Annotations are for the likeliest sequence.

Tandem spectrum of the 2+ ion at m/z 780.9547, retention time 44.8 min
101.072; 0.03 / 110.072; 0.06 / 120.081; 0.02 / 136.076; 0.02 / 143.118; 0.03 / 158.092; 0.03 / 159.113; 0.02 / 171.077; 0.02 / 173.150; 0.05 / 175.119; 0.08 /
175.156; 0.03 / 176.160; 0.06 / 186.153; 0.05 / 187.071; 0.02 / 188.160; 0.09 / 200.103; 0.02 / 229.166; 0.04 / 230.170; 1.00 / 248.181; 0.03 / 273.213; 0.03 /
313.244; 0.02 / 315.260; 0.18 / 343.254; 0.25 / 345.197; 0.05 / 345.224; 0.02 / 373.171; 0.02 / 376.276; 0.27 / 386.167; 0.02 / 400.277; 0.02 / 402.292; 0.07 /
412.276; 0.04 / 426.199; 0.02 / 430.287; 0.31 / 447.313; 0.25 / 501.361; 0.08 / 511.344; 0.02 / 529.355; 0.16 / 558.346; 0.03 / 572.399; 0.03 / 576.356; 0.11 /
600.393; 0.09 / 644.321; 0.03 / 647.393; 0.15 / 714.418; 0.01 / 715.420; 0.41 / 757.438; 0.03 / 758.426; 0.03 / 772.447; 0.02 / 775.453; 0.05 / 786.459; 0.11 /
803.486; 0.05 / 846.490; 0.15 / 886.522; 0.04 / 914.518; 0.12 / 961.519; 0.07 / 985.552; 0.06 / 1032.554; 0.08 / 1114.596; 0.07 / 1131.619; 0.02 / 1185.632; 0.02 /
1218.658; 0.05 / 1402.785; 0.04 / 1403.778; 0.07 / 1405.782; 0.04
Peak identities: 101.072 [immonium Q] | 187.071 [int. AD] | 200.103 [int. AQ] | 230.170 [cleaved tag] | 315.260 [a1] | 343.254 [b1] | 373.171 [int. SVAD] | 376.276 [y1] | 386.167 [int. ADAQ] | 402.292 [a2] | 412.276 [b2-H2O] | 430.287 [b2] | 447.313 [y2] | 501.361 [a3] | 511.344 [b3-H2O] | 529.355 [b3] | 558.346 [y3-H2O] | 572.399 [a4] | 576.356 [y3] | 600.393 [b4] | 647.393 [y4] | 715.420 [b5] | 757.438 [y5-H2O] | 758.426 [y5-NH3] | 772.447 [precursor-NH3(2+)] | 775.453 [y5] | 786.459 [b6] | 846.490 [y6] | 886.522 [a7] | 914.518 [b7] | 961.519 [y7] | 985.552 [b8] | 1032.554 [y8] | 1114.596 [b9] | 1131.619 [y9] | 1185.632 [b10] | 1218.658 [y10]
Ranking:
1) [TMT6plex]-LSVADAQAEAK[TMT6plex] (99%)
Mods: a TMT 6/10/11-plex tag on the N-terminus and a TMT 6/10/11-plex tag on K11; Formula: C62[13C]8H119N15[15N]2O22; Monoisotopic mass: 1559.8925 Da; Error: +1.5 ppm; Explained intensity: 81%; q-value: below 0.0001; Protein: Stalled ribosome sensor GCN1 (Gcn1, E9PVA8); Order not fixed by the main ion series: none

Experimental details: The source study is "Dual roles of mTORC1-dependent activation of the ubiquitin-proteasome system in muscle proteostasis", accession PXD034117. The sample was obtained from Mus musculus. The sample: material: skeletal muscle. Proteins were digested with trypsin. Tandem mass spectra were obtained on Q Exactive HF.